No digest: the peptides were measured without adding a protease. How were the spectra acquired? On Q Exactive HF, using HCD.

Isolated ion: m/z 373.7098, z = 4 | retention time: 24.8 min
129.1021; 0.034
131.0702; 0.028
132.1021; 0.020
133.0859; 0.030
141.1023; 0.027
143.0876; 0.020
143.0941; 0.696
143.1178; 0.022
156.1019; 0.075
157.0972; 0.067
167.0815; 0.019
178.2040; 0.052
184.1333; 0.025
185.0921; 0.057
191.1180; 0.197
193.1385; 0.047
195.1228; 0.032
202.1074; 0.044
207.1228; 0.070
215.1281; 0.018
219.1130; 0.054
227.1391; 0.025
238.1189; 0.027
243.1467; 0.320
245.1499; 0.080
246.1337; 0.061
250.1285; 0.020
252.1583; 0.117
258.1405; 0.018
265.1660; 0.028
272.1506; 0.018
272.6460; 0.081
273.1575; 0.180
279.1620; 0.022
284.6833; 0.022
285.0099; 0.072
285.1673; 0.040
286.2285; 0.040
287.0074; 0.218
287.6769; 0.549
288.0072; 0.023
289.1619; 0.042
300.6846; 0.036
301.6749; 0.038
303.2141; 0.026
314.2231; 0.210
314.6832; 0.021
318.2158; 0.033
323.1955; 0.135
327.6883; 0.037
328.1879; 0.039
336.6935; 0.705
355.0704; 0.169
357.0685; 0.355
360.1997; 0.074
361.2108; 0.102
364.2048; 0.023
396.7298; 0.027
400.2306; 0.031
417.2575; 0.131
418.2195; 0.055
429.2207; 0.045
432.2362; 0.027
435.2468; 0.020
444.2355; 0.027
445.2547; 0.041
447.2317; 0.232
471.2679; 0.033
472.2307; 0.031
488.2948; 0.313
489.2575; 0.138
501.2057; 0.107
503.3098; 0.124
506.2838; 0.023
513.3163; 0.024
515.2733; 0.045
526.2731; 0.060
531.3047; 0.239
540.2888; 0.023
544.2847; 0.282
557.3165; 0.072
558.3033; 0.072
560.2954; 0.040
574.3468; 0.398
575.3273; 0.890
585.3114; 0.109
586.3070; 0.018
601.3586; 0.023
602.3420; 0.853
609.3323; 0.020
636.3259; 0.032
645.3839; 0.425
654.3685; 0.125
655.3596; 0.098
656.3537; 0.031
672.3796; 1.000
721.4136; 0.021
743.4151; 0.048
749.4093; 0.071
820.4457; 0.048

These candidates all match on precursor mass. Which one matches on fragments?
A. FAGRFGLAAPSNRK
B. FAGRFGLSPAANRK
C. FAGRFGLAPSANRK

Choose C, FAGRFGLAPSANRK.

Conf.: 99%
Interpreted peaks:
* 129.10 = y1-H2O
* 191.12 = a2
* 219.11 = b2
* 279.16 = y5-H2O++
* 285.17 = int(AGR)
* 303.21 = y2
* 327.69 = y6-H2O++
* 336.69 = y6++
* 400.23 = y3-NH3
* 417.26 = y3
* 418.22 = int(GRFG)
* 429.22 = int(SANR)
* 432.24 = b4
* 471.27 = y4-NH3
* 488.29 = y4
* 526.27 = int(PSANR)
* 557.32 = y5-H2O
* 558.30 = y5-NH3
* 575.33 = y5
* 586.31 = b12-H2O++
* 636.33 = b6
* 654.37 = y6-H2O
* 655.36 = y6-NH3
* 672.38 = y6
* 721.41 = a7
* 743.42 = y7
* 749.41 = b7
* 820.45 = b8